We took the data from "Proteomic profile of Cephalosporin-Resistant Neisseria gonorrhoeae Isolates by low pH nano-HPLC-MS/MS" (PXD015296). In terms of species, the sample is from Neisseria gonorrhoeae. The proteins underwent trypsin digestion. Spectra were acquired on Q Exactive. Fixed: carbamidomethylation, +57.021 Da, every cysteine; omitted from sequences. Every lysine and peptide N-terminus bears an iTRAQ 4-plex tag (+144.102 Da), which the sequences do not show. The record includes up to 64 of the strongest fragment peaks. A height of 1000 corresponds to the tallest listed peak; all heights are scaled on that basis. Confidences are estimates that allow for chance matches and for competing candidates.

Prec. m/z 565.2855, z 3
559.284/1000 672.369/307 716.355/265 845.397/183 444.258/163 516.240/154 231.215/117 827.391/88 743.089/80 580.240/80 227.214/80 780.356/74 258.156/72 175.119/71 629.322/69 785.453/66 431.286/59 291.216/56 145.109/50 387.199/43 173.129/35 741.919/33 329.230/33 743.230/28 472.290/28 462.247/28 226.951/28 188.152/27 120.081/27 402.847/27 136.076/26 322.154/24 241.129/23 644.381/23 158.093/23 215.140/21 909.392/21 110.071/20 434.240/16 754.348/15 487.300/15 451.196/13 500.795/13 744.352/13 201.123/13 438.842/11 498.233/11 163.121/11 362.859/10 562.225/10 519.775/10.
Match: ALDDILESIEEM[+15.9949]R
Confidence in the match: 99%
Modifications: oxidation on M12
Formula: C68[13C]3H120N17[15N]O27S
Error: -0.9 ppm
Bond coverage: 10 of 12
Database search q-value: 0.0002
Source protein: Oligoribonuclease (orn, Q5FAH8)
Taxon: Neisseria gonorrhoeae
Precursor neutral mass: 1692.835 Da
Stretches of unproven order: A1-L2, S8-I9
Identified fragments:
145.109  whole tag
158.093  y1-NH3
173.129  int SI-CO
175.119  y1
188.152  a1
201.123  int SI
258.156  y2-CH4SO
322.154  y2
329.230  b2
387.199  y3-CH4SO
444.258  b3
451.196  y3
516.240  y4-CH4SO
559.284  b4
562.225  y4-H2O
580.240  y4
629.322  y5-CH4SO
672.369  b5
716.355  y6-CH4SO
780.356  y6
785.453  b6
845.397  y7-CH4SO
909.392  y7